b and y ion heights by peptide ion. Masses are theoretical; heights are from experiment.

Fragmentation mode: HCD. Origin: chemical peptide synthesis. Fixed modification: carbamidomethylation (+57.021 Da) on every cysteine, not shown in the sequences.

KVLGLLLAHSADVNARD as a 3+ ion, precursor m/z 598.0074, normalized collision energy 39
mz: 134.04; intensity: 16; label: y1
mz: 228.17; intensity: 129; label: b2
mz: 290.15; intensity: 48; label: y2
mz: 341.25; intensity: 48; label: b3
mz: 361.18; intensity: 65; label: y3
mz: 398.28; intensity: 65; label: b4
mz: 475.23; intensity: 113; label: y4
mz: 492.73; intensity: 306; label: y9++
mz: 511.36; intensity: 81; label: b5
mz: 528.25; intensity: 97; label: y10++
mz: 574.29; intensity: 677; label: y5
mz: 584.79; intensity: 81; label: y11++
mz: 609.86; intensity: 16; label: b12++
mz: 624.44; intensity: 97; label: b6
mz: 641.33; intensity: 65; label: y12++
mz: 689.32; intensity: 177; label: y6
mz: 697.87; intensity: 16; label: y13++
mz: 726.38; intensity: 65; label: y14++
mz: 737.53; intensity: 48; label: b7
mz: 760.36; intensity: 387; label: y7
mz: 782.93; intensity: 65; label: y15++
mz: 808.57; intensity: 65; label: b8
mz: 847.39; intensity: 1000; label: y8
mz: 984.45; intensity: 548; label: y9
mz: 1055.49; intensity: 484; label: y10
mz: 1168.57; intensity: 226; label: y11
mz: 1281.65; intensity: 65; label: y12

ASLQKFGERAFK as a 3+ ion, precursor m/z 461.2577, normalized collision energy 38
mz: 147.11; intensity: 340; label: y1
mz: 159.08; intensity: 340; label: b2
mz: 183.11; intensity: 90; label: y3++
mz: 261.16; intensity: 30; label: y4++
mz: 272.16; intensity: 10; label: b3
mz: 294.18; intensity: 120; label: y2
mz: 354.20; intensity: 80; label: y6++
mz: 400.22; intensity: 20; label: b4
mz: 427.73; intensity: 230; label: y7++
mz: 491.78; intensity: 310; label: y8++
mz: 509.28; intensity: 30; label: b9++
mz: 521.32; intensity: 130; label: y4
mz: 555.81; intensity: 90; label: y9++
mz: 612.35; intensity: 50; label: y10++
mz: 618.33; intensity: 30; label: b11++
mz: 650.36; intensity: 60; label: y5
mz: 655.86; intensity: 70; label: y11++
mz: 707.38; intensity: 580; label: y6
mz: 854.45; intensity: 1000; label: y7
mz: 982.55; intensity: 350; label: y8
mz: 1110.61; intensity: 60; label: y9

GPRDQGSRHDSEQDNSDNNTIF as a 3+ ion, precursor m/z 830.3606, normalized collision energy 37
mz: 166.09; intensity: 120; label: y1
mz: 279.17; intensity: 130; label: y2
mz: 311.18; intensity: 100; label: b3
mz: 426.21; intensity: 1000; label: b4
mz: 427.71; intensity: 60; label: b8++
mz: 496.24; intensity: 110; label: b9++
mz: 553.76; intensity: 520; label: b10++
mz: 554.27; intensity: 240; label: b5
mz: 597.27; intensity: 60; label: b11++
mz: 661.80; intensity: 270; label: b12++
mz: 725.82; intensity: 220; label: b13++
mz: 783.34; intensity: 700; label: b14++
mz: 840.36; intensity: 210; label: b15++
mz: 941.39; intensity: 470; label: b17++
mz: 998.41; intensity: 200; label: b18++
mz: 1055.43; intensity: 160; label: b19++

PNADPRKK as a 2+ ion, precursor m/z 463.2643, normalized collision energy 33
mz: 147.11; intensity: 90; label: y1
mz: 212.10; intensity: 170; label: b2
mz: 275.21; intensity: 30; label: y2
mz: 283.14; intensity: 50; label: b3
mz: 398.17; intensity: 160; label: b4
mz: 414.74; intensity: 50; label: y7++
mz: 528.36; intensity: 1000; label: y4
mz: 643.39; intensity: 30; label: y5
mz: 714.43; intensity: 60; label: y6
mz: 828.47; intensity: 190; label: y7

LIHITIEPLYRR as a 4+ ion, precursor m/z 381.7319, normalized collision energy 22
mz: 175.12; intensity: 20; label: y1
mz: 227.18; intensity: 10; label: b2
mz: 235.48; intensity: 30; label: y5+++
mz: 247.65; intensity: 20; label: y3++
mz: 289.69; intensity: 50; label: b5++
mz: 346.23; intensity: 10; label: b6++
mz: 349.87; intensity: 10; label: y8+++
mz: 352.71; intensity: 700; label: y5++
mz: 364.23; intensity: 180; label: b3
mz: 387.56; intensity: 20; label: y9+++
mz: 410.75; intensity: 20; label: b7++
mz: 417.24; intensity: 310; label: y6++
mz: 433.25; intensity: 420; label: y10+++
mz: 459.28; intensity: 20; label: b8++
mz: 470.95; intensity: 1000; label: y11+++
mz: 473.78; intensity: 310; label: y7++
mz: 477.32; intensity: 40; label: b4
mz: 494.28; intensity: 20; label: y3
mz: 515.82; intensity: 20; label: b9++
mz: 524.30; intensity: 340; label: y8++
mz: 578.37; intensity: 130; label: b5
mz: 580.84; intensity: 470; label: y9++
mz: 649.37; intensity: 20; label: y10++
mz: 691.45; intensity: 30; label: b6

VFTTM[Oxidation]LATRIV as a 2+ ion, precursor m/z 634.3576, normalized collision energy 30
mz: 118.09; intensity: 60; label: y1
mz: 231.17; intensity: 110; label: y2
mz: 247.14; intensity: 1000; label: b2
mz: 348.19; intensity: 250; label: b3
mz: 387.27; intensity: 280; label: y3
mz: 410.24; intensity: 190; label: y7++
mz: 449.24; intensity: 30; label: b4
mz: 460.77; intensity: 200; label: y8++
mz: 488.32; intensity: 560; label: y4
mz: 511.29; intensity: 100; label: y9++
mz: 519.28; intensity: 310; label: b9++
mz: 559.36; intensity: 910; label: y5
mz: 575.82; intensity: 230; label: b10++
mz: 584.82; intensity: 80; label: y10++
mz: 596.27; intensity: 60; label: b5
mz: 672.44; intensity: 840; label: y6
mz: 709.36; intensity: 30; label: b6
mz: 780.40; intensity: 20; label: b7
mz: 819.48; intensity: 540; label: y7
mz: 920.52; intensity: 510; label: y8
mz: 1021.57; intensity: 930; label: y9
mz: 1037.54; intensity: 90; label: b9
mz: 1150.63; intensity: 20; label: b10
mz: 1168.64; intensity: 110; label: y10